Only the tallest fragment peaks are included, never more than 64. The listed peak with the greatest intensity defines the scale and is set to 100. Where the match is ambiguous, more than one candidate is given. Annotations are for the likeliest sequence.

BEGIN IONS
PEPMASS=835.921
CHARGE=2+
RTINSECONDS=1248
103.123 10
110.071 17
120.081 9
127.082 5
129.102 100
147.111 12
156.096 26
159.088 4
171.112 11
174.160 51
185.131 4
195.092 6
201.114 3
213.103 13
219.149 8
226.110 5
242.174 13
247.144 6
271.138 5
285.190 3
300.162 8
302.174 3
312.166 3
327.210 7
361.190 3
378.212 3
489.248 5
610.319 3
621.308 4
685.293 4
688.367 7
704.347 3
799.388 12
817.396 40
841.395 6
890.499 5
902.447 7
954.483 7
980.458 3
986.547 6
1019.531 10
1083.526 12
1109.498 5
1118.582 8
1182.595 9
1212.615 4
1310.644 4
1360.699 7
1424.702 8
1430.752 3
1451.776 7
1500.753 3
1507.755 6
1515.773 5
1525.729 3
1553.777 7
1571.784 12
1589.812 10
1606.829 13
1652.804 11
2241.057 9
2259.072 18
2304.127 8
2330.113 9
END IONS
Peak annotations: 110.07 -> Imm-H | 120.08 -> Imm-F | 219.15 -> a2 | 247.14 -> b2 | 312.17 -> y3 | 361.19 -> b3 | 489.25 -> b4 | 685.29 -> y6 | 704.35 -> y12-NH3 2+ | 841.40 -> y7 | 954.48 -> y8 | 986.55 -> b8 | 1019.53 -> y9-CH4SO | 1083.53 -> y9 | 1182.60 -> y10 | 1212.62 -> b10 | 1310.64 -> y11 | 1360.70 -> y12-CH4SO | 1424.70 -> y12 | 1515.77 -> b13 | 1553.78 -> y13-H2O | 1571.78 -> y13
Candidate peptides:
1) VFNQVEIRPEM(+15.99)VGH, strong
2) VFNQVEIRP(+15.99)EMVGH, very weak
Too few site-determining ions to place the modification firmly.
Explained intensity: 24%
Cleavages seen: 11 of 13
Neutral mass: 1669.827 Da
Cleavage: one end was not made by the enzyme
Order not shown by the fragments: P9-E10, V12-G13

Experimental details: Proteins were subjected to digestion with trypsin.